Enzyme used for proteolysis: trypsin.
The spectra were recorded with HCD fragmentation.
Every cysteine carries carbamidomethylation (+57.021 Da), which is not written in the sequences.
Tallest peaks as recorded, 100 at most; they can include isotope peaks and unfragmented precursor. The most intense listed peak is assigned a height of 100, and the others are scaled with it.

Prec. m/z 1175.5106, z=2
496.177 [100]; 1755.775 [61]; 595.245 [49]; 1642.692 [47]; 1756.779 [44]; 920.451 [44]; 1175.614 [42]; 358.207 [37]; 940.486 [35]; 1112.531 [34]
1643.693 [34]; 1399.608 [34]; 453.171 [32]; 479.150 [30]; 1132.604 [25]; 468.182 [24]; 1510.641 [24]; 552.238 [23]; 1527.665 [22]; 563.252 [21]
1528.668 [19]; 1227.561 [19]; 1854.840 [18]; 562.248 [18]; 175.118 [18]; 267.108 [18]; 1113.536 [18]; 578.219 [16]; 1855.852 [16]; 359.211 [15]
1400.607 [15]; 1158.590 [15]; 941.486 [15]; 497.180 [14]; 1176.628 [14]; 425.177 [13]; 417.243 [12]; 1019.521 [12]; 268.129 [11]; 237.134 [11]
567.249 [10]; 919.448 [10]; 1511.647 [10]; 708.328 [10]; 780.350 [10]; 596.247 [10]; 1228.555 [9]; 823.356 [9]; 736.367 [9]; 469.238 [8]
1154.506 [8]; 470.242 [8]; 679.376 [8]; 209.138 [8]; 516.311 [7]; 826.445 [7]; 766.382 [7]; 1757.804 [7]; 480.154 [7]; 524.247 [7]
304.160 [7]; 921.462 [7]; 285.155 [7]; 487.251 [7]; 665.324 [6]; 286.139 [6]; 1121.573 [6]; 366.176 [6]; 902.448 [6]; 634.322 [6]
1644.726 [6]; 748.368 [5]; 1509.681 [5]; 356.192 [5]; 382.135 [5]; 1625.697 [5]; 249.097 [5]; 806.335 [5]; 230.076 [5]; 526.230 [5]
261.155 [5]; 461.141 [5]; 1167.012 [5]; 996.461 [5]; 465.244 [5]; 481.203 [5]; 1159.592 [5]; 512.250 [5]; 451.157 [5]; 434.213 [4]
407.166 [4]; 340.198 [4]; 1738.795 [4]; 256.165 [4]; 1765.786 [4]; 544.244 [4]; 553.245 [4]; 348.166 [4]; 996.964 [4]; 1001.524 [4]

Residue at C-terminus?
The residue is arginine (R).

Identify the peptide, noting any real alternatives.
(+43.01)-ADEHVIDQGDDGDNFYVIER, probability 99%

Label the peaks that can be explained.
mz,ion
175.12,y1
304.16,y2
417.24,y3
516.31,y4
679.38,y5
826.45,y6
940.49,y7
1112.53,y9
1227.56,y10
1399.61,y12
1527.67,y13
1642.69,y14
1755.78,y15
1854.84,y16
996.46,y17²⁺
230.08,b2
496.18,b4
595.25,b5
708.33,b6
823.36,b7
1510.64,y13-NH3
468.18,a4
567.25,a5
209.14,int(HV-CO)
237.13,int(HV)
249.10,int(EH-H2O)
267.11,int(EH)
348.17,int(EHV-H2O)
366.18,int(EHV)
382.14,int(DEH)
425.18,int(NFY)
465.24,int(HVID)
481.20,int(DEHV)
524.25,int(NFYV)
497.18,b4 iso1
596.25,b5 iso1
941.49,y7 iso1
996.96,y17²⁺ iso1
1113.54,y9 iso1
1228.56,y10 iso1
1400.61,y12 iso1
1511.65,y13-NH3 iso1
1528.67,y13 iso1
1643.69,y14 iso1
1756.78,y15 iso1
1855.85,y16 iso1

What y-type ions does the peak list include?
y1, y2, y3, y4, y5, y6, y7, y9, y10, y12, y13, y14, y15, y16 and y17.

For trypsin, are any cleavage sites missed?
Missed sites: 0.

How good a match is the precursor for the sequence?
That is an error of -3.4 ppm, since the calculated m/z is 1175.5146.

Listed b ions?
b2, b4, b5, b6 and b7.